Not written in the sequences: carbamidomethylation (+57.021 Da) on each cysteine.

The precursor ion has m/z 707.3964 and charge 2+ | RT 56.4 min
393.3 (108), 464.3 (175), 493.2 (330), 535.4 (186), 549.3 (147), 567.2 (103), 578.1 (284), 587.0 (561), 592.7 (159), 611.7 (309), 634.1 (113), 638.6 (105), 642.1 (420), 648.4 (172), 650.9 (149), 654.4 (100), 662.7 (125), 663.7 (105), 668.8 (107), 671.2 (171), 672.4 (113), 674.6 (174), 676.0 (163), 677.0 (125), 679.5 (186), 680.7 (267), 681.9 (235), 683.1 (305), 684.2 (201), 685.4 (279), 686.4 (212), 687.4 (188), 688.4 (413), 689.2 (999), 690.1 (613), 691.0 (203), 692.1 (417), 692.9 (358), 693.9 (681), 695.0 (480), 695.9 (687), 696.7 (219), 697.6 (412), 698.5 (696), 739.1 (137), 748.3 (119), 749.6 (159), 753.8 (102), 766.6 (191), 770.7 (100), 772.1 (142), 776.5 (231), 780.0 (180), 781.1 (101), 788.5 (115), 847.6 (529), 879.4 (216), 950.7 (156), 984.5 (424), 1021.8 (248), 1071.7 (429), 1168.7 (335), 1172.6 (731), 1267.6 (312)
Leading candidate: IQTSHAQIAAFVK (confidence 0.99)
Modifications: none | Calculated monoisotopic mass: 1412.7776 Da | Precursor mass error: +0.5 ppm | Share of listed intensity explained: 37% | Bond coverage: 11 of 12 | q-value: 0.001 | From protein: Peroxisomal membrane protein PMP27 (PEX11, Q12462) | Organism: Saccharomyces cerevisiae | Measured neutral mass: 1412.778 Da
Matched peaks:
393.3 108 y3
464.3 175 y4
493.2 330 y9²⁺
535.4 186 y5
549.3 147 b5-H2O
567.2 103 b5
578.1 284 ?
587.0 561 y11²⁺
592.7 159 ?
611.7 309 ?
634.1 113 ?
638.6 105 b6
642.1 420 ?
648.4 172 y6
650.9 149 ?
654.4 100 ?
662.7 125 ?
663.7 105 ?
668.8 107 ?
671.2 171 ?
672.4 113 ?
674.6 174 ?
676.0 163 ?
677.0 125 ?
679.5 186 ?
680.7 267 ?
681.9 235 ?
683.1 305 ?
684.2 201 ?
685.4 279 ?
686.4 212 ?
687.4 188 ?
688.4 413 ?
689.2 999 ?
690.1 613 ?
691.0 203 ?
692.1 417 ?
692.9 358 ?
693.9 681 ?
695.0 480 ?
695.9 687 ?
696.7 219 ?
697.6 412 ?
698.5 696 prec-H2O²⁺
739.1 137 ?
748.3 119 b7-H2O
749.6 159 ?
753.8 102 ?
766.6 191 b7
770.7 100 ?
772.1 142 ?
776.5 231 y7
780.0 180 ?
781.1 101 ?
788.5 115 ?
847.6 529 y8
879.4 216 b8
950.7 156 b9
984.5 424 y9
1021.8 248 b10
1071.7 429 y10
1168.7 335 b11
1172.6 731 y11
1267.6 312 b12

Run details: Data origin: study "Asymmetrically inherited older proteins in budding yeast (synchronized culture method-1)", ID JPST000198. Species sampled: Saccharomyces cerevisiae. Enzyme used for proteolysis: trypsin. The data come from LTQ Orbitrap. The fragment scans are low resolution (about ±0.5 m/z).